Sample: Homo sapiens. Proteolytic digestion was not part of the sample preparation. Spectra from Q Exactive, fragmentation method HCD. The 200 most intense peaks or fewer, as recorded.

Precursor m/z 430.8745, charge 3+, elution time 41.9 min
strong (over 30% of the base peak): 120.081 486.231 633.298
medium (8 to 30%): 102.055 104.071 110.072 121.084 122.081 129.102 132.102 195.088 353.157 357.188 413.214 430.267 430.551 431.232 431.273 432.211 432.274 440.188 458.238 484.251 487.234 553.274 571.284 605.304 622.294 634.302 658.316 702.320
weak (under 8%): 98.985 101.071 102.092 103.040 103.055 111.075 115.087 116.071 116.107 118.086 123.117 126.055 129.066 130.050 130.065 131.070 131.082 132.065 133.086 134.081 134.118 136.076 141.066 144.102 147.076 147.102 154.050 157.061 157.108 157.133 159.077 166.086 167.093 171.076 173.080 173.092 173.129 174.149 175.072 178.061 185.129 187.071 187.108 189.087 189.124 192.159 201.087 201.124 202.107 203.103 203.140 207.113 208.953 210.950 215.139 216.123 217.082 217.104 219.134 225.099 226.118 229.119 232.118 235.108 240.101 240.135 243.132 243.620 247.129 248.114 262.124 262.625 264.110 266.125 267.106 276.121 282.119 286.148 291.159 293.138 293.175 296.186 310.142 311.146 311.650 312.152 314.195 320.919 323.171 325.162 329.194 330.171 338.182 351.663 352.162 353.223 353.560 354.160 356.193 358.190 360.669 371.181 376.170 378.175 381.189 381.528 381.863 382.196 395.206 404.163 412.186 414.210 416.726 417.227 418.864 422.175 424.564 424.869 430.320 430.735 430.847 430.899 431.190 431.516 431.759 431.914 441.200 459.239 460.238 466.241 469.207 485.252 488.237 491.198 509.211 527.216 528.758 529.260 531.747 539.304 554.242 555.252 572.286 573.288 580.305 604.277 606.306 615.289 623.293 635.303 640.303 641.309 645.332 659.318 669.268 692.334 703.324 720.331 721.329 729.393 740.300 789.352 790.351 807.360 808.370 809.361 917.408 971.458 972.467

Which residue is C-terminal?
It is leucine or isoleucine (L/I).

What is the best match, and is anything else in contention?
REAEFSSAGHSL [high, 99%]

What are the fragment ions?
101.071 -> AG-CO internal; 102.055 -> imm. E; 110.072 -> imm. H; 111.075 -> imm. H M+1; 120.081 -> imm. F; 121.084 -> imm. F M+1; 129.066 -> AG internal; 131.082 -> SA-CO internal; 132.102 -> y1; 141.066 -> SA-H2O internal; 147.076 -> SS-CO internal; 157.061 -> SS-H2O internal; 159.077 -> SA internal; 167.093 -> GH-CO internal; 173.092 -> EA-CO internal; 175.072 -> SS internal; 195.088 -> GH internal; 201.087 -> EA internal; 201.124 -> y2-H2O; 207.113 -> y4++; 219.134 -> y2; 225.099 -> HS internal; 235.108 -> b4-NH3++; 243.620 -> b4++; 264.110 -> GHS-H2O internal; 266.125 -> AGH internal; 282.119 -> GHS internal; 286.148 -> b2; 329.194 -> a3; 338.182 -> y3-H2O; 351.663 -> b6-H2O++; 353.157 -> SAGH internal; 354.160 -> SAGH internal M+1; 356.193 -> y3; 357.188 -> b3; 358.190 -> b3 M+1; 360.669 -> b6++; 395.206 -> y4-H2O; 413.214 -> y4; 424.869 -> precursor-H2O+++; 458.238 -> a4; 459.239 -> a4 M+1; 460.238 -> a4 M+2; 466.241 -> y5-H2O; 469.207 -> b4-NH3; 484.251 -> y5; 485.252 -> y5 M+1; 486.231 -> b4; 487.234 -> b4 M+1; 488.237 -> b4 M+2; 553.274 -> y6-H2O; 571.284 -> y6; 572.286 -> y6 M+1; 573.288 -> y6 M+2; 605.304 -> a5; 606.306 -> a5 M+1; 615.289 -> b5-H2O; 633.298 -> b5; 634.302 -> b5 M+1; 635.303 -> b5 M+2; 640.303 -> y7-H2O; 641.309 -> y7-H2O M+1; 658.316 -> y7; 659.318 -> y7 M+1; 692.334 -> a6; 702.320 -> b6-H2O; 703.324 -> b6-H2O M+1; 720.331 -> b6; 721.329 -> b6 M+1; 789.352 -> b7-H2O; 790.351 -> b7-H2O M+1; 807.360 -> b7; 808.370 -> b7 M+1; 917.408 -> b9-H2O

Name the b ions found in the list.
b2, b3, b4, b5, b6 and b7.

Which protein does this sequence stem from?
Centrosomal protein of 85 kDa (CEP85, Q6P2H3), residues 540 to 551.